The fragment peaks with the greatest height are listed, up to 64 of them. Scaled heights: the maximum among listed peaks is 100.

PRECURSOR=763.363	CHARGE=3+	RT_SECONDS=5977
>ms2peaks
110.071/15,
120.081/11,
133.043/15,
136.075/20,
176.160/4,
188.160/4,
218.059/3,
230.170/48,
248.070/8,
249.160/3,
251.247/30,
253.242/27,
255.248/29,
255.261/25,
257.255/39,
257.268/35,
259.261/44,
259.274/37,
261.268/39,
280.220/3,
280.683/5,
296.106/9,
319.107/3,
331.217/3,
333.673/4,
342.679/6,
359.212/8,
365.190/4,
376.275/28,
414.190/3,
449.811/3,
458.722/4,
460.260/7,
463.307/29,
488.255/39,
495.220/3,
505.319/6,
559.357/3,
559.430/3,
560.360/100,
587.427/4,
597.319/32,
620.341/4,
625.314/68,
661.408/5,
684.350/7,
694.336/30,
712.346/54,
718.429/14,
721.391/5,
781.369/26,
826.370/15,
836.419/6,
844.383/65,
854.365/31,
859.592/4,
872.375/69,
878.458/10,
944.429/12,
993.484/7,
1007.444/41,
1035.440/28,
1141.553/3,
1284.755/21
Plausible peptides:
#1 [TMT6plex]-EEHSC[Carbamidomethyl]YLFDC[Carbamidomethyl]GTPSK[TMT6plex] (99%)
Molecular formula: C93[13C]8H152N22[15N]2O32S2; Calculated monoisotopic mass: 2287.0655 Da; Share of listed intensity explained: 63%; Neutral mass: 2287.067 Da
Peak labels: 376.275 (y1+), 463.307 (y2+), 560.360 (y3+), 280.683 (y3++), 661.408 (y4+), 718.429 (y5+), 878.458 (y6+), 993.484 (y7+), 359.212 (b1+), 488.255 (b2+), 625.314 (b3+), 712.346 (b4+), 872.375 (b5+), 1035.440 (b6+), 694.336 (b4-H2O+), 854.365 (b5-H2O+), 331.217 (a1+), 460.260 (a2+), 597.319 (a3+), 684.350 (a4+), 844.383 (a5+), 1007.444 (a6+), 218.059 (C[Carbamidomethyl]G internal), 248.070 (SC[Carbamidomethyl] internal), 319.107 (C[Carbamidomethyl]GT internal), 110.071 (imm. H), 120.081 (imm. F), 133.043 (imm. C(cam)), 136.075 (imm. Y), 230.170 (intact tag)

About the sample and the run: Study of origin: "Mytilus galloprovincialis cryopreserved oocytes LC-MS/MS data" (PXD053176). Sample from Mytilus galloprovincialis. The sample: material: oocytes; multiplexed conditions: seawater control, DMSO 1.5 M, ethylene glycol 1.5 M, each cryoprotectant with flash freezing or monitored slow freezing; fraction: 3. Enzymatic digestion was performed using trypsin. Recorded on LTQ Orbitrap Elite.